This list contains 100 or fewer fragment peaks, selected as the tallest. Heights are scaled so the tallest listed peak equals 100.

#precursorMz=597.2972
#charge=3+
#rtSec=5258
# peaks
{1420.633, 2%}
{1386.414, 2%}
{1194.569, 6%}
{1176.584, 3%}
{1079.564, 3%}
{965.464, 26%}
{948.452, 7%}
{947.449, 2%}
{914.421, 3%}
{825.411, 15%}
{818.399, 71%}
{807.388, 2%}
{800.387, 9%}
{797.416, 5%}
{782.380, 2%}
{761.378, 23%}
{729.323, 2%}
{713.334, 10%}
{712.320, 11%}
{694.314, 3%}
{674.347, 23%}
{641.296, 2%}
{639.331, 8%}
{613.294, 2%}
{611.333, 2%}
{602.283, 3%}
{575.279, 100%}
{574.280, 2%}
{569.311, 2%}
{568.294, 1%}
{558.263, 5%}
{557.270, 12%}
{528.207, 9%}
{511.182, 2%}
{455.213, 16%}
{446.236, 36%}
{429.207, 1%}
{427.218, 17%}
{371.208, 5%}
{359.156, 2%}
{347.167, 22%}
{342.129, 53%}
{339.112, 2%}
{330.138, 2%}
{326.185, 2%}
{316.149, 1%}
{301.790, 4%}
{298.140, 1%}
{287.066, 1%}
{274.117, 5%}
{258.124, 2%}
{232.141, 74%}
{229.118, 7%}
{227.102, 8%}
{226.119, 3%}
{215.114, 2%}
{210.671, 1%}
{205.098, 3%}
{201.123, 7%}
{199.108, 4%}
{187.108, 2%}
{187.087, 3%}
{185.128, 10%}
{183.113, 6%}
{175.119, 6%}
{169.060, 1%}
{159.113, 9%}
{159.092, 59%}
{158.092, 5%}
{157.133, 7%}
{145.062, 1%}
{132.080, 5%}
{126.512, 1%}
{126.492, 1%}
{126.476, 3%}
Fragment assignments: 575.279: y5 | 232.141: y2 | 818.399: y8 | 159.092: imm W | 342.129: internal-PED | 446.236: y4 | 965.464: y9 | 761.378: y7 | 674.347: y6 | 347.167: y3 | 455.213: internal-PEDI | 825.411: b7 | 557.270: y5-H2O | 185.128: b2 | 528.207: internal-WPED | 159.113: internal-SV-CO | 800.387: y8-H2O | 227.102: internal-PE | 157.133: a2 | 229.118: internal-DI | 201.123: internal-DI-CO | 175.119: y1 | 371.208: b3 | 797.416: a7 | 158.092: y1-NH3 | 199.108: internal-PE-CO | 205.098: internal-FG | 602.283: internal-PEDIF | 694.314: b6-H2O | 947.449: y9-H2O | 215.114: y2-NH3 | 187.108: internal-SV | 258.124: internal-AW | 330.138: y3-NH3 | 298.140: internal-SVE-H2O | 429.207: y4-NH3 | 316.149: internal-SVE | 145.062: internal-GS
Match: IAWPEDIFGSVEVDGR
How sure: 0.99
PTMs: none
Mass error: +0.8 ppm
Explained intensity: 83%
Cleavages seen: 11 of 15
From protein: Uncharacterized protein (SMACR_02759, A0A8S8ZD30)
Position in protein: 165-180
Organism: Sordaria macrospora
Neutral mass: 1788.870 Da

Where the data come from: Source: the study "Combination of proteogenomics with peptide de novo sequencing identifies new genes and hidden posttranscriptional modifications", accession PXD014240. Derived from Sordaria macrospora. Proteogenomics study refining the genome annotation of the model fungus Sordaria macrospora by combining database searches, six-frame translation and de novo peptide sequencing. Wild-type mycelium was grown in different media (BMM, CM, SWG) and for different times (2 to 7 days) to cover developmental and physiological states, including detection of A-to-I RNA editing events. Experimental condition: strain: R19027 (wild type); genotype: wild type; genome: PRJNA391581; material: mycelium; time: 7 days; medium: BMM liquid medium; method: trypsin digestion, pH 8. Peptides were generated by digestion with trypsin.